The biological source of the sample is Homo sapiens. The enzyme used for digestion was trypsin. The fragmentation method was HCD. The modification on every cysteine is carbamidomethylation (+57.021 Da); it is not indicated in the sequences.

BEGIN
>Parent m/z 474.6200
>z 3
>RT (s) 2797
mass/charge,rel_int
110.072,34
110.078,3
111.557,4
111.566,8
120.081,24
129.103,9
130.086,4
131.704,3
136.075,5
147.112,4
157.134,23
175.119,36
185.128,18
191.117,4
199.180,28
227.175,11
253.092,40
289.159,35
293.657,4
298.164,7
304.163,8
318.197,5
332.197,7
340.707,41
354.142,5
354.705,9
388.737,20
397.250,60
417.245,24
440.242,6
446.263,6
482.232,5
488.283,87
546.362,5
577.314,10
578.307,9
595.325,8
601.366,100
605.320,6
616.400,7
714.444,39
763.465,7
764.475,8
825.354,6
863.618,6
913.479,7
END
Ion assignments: 175.119 [y1 +R]; 304.163 [y2 +E]; 417.245 [y3 +L]; 488.283 [y4 +A]; 601.366 [y5 +L]; 714.444 [y6 +I]; 253.092 [b2 +HD]; 354.142 [b3 +T]; 482.232 [b4 +K]; 595.325 [b5 +L]; 298.164 [b5++]; 354.705 [b6++ +L]; 577.314 [b5-H2O]; 289.159 [b5-H2O++]; 157.134 [int. LA-CO]; 185.128 [int. LA]; 199.180 [int. LL-CO]; 227.175 [int. LL]; 110.072 [imm. H]
Interpretation: HDTKLLILALER
Confidence: high, 99%
PTMs: none | Chemical formula: C64H112N18O18 | Calculated monoisotopic mass: 1420.8402 Da | Backbone bonds with an ion: 10 of 11 | Protein: Pre-mRNA-processing-splicing factor 8 (PRPF8, Q6P2Q9) | Residues: 834-845 | Precursor neutral mass: 1420.838 Da | Order not fixed by the main ion series: H1-D2